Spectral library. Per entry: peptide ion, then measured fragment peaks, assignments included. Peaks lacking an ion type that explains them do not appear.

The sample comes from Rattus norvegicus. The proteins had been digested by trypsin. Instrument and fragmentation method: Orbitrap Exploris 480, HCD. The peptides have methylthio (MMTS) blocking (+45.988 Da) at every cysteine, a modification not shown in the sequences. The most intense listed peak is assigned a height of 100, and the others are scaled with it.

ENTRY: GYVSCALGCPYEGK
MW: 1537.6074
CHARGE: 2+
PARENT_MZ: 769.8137
129.102 <9> y1-H2O | 136.076 <24> Y immonium |
147.113 <7> y1 | 187.107 <13> y2-NH3 |
193.097 <63> a2 | 204.134 <20> y2 |
221.092 <72> b2 | 308.074 <8> internal SCA |
315.167 <8> y3-H2O | 320.160 <20> b3 |
333.177 <14> y3 | 389.178 <6> b4-H2O |
390.165 <13> internal PYE | 407.192 <9> b4 |
575.284 <6> y5-H2O | 593.293 <70> y5 |
627.233 <5> b6 | 742.288 <23> y6 |
799.311 <100> y7 | 912.394 <46> y8 |
983.432 <35> y9 | 1132.429 <32> y10 |
1219.462 <73> y11 | 1318.529 <11> y12
Estimated probability: 99%

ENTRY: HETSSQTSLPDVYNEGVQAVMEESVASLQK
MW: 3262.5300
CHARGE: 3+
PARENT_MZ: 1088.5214
136.076 <18> Y immonium | 213.088 <15> internal PD |
275.174 <11> y2 | 388.257 <10> y3 |
475.288 <25> y4 | 546.329 <22> y5 |
589.269 <11> internal PDVYN | 732.433 <15> y7 |
771.341 <14> b7 | 858.361 <24> b8 |
861.469 <18> y8 | 953.429 <50> b9-H2O |
971.443 <100> b9 | 973.469 <11> y9-NH3 |
990.518 <21> y9 | 1022.482 <41> b19 2+ |
1121.553 <65> y10 | 1147.066 <12> y21 2+ |
1183.538 <11> b11 | 1220.620 <47> y11 |
1282.592 <34> b12 | 1291.663 <37> y12 |
1419.712 <35> y13 | 1445.674 <10> b13
Estimated probability: 99%

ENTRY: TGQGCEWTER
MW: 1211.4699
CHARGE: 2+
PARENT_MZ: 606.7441
159.094 <5> W immonium | 259.140 <3> a3 |
269.125 <3> b3-H2O | 279.047 <3> internal CE |
287.135 <9> b3 | 304.162 <7> y2 |
344.156 <4> b4 | 405.209 <23> y3 |
518.702 <26> y8-H2O 2+ | 547.705 <8> y9-NH3 2+ |
591.288 <31> y4 | 597.733 <7> precursor-H2O 2+ |
702.319 <5> y5-H2O | 720.331 <21> y5 |
869.328 <23> y6 | 908.335 <3> y7-H2O |
926.349 <100> y7 | 1037.383 <11> y8-NH3 |
1054.409 <10> y8 | 1094.407 <4> y9-NH3 |
1111.425 <9> y9
Estimated probability: 99%

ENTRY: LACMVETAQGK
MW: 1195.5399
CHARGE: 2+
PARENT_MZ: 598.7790
129.102 <52> y1-H2O | 130.087 <23> y1-NH3 |
147.113 <43> y1 | 157.133 <80> a2 |
185.129 <95> b2 | 334.125 <46> b3 |
504.279 <29> y5 | 633.322 <74> y6 |
732.388 <87> y7 | 863.429 <39> y8 |
1012.425 <100> y9 | 1083.466 <37> y10
Estimated probability: 99%

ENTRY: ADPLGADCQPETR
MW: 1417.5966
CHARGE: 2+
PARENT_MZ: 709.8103
175.119 <8> y1 | 183.149 <34> internal PL-CO |
187.071 <12> b2 | 211.144 <19> internal PL |
213.086 <11> internal DP | 276.167 <9> y2 |
284.124 <17> b3 | 454.231 <14> b5 |
502.262 <20> y4 | 525.268 <8> b6 |
616.773 <62> y11 2+ | 779.317 <17> y6 |
894.341 <24> y7 | 965.382 <18> y8 |
1022.402 <100> y9 | 1135.489 <19> y10
Estimated probability: 99%